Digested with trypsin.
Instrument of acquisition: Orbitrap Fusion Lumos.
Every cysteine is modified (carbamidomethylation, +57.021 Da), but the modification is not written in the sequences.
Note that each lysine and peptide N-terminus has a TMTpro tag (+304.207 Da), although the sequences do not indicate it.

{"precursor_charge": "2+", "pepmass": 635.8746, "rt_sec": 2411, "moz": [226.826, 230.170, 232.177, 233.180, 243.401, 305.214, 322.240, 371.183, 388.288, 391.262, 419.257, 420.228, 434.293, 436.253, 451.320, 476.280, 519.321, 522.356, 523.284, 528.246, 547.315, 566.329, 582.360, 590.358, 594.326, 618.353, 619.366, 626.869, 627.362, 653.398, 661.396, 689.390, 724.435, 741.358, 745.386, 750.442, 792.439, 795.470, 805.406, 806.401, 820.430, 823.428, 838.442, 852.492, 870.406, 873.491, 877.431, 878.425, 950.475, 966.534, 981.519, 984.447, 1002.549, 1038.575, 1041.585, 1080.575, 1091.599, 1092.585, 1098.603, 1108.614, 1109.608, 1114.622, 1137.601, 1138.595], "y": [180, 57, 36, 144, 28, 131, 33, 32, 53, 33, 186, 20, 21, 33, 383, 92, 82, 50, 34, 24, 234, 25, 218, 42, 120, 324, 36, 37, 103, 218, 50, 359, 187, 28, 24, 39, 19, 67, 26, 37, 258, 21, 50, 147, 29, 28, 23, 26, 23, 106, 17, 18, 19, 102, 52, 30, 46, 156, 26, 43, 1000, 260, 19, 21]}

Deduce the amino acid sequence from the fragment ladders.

Precursor (2+) at m/z 635.8746: neutral mass 1269.735 Da.

y ions: C-terminus first, starting mass water plus a proton (19.018):
y1 451.320: +432.302 = K(+304.21)
y2 582.360: +131.040 = M
y3 653.398: +71.038 = A
y4 724.435: +71.037 = A
y5 795.470: +71.035 = A
y6 852.492: +57.022 = G
What is left from the last y ion to MH+: 418.25 = N with the terminal +304.21

We read the b series from the N-terminus, starting from a proton (1.007):
b1 419.257: +418.250 = N with the terminal +304.21
b2 476.280: +57.023 = G
b3 547.315: +71.035 = A
b4 618.353: +71.038 = A
b5 689.390: +71.037 = A
b6 820.430: +131.040 = M
Remainder from the last b ion to MH+ minus water: 432.30 = K(+304.21)

Peptide matched to the spectrum: NGAAAMK, computed mass 1269.736 Da.

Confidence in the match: 0.99
Fragment annotation: intact tag (305.214), a1 (391.262), b1 (419.257), y1-NH3 (434.293), y1 (451.320), b2 (476.280), a3 (519.321), b3 (547.315), y2 (582.360), a4 (590.358), b4 (618.353), precursor-H2O(2+) (626.869), precursor-NH3(2+) (627.362), y3 (653.398), a5 (661.396), b5 (689.390), y4 (724.435), a6 (792.439), y5 (795.470), b6 (820.430), y6 (852.492)
Likely co-fragmented peptide: MSAM[Oxidation]ENATNNAK, charge 3, m/z 635.99; its peaks: y2 (522.356), b2 (523.284), b3 (594.326), b4 (741.358), y4 (750.442), b5 (870.406), b6 (984.447)